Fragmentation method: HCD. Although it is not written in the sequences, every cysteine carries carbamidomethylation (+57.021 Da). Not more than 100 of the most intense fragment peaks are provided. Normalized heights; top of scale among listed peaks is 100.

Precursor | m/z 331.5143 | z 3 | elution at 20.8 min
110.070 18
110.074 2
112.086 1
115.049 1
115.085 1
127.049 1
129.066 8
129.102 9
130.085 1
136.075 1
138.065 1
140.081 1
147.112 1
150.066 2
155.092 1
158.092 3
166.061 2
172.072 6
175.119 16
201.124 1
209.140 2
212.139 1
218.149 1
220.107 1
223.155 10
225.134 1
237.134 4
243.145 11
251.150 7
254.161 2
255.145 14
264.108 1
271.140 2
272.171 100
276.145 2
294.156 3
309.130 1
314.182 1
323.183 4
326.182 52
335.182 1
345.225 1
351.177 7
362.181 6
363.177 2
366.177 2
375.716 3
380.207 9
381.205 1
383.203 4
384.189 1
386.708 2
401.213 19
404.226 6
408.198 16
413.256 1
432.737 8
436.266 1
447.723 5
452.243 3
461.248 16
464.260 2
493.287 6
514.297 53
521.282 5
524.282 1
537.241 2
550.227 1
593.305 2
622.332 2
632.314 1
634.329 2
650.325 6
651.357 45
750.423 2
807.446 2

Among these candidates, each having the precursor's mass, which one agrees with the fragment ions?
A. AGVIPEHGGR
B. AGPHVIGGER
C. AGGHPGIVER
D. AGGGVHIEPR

Result: D, AGGGVHIEPR. Matches (b and y ions) = 6 for A, 5 for B, 6 for C and 13 for D.

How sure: 99%
Marked peaks: H immonium at 110.070 | R-NH3 immonium at 112.086 | int. GG at 115.049 | b_2 at 129.066 | a_3 at 158.092 | int. GGG at 172.072 | y_1 at 175.119 | int. VH-CO at 209.140 | int. HI-CO at 223.155 | int. VH at 237.134 | int. HI at 251.150 | y_2-H2O at 254.161 | y_2-NH3 at 255.145 | int. GGGV at 271.140 | y_2 at 272.171 | int. GVH at 294.156 | y_5++ at 326.182 | int. GGVH at 351.177 | y_6++ at 375.716 | y_3-H2O at 383.203 | y_3-NH3 at 384.189 | y_3 at 401.213 | y_7++ at 404.226 | y_8++ at 432.737 | y_9-H2O++ at 452.243 | y_9++ at 461.248 | y_4 at 514.297 | y_5-NH3 at 634.329 | y_5 at 651.357 | y_6 at 750.423 | y_7 at 807.446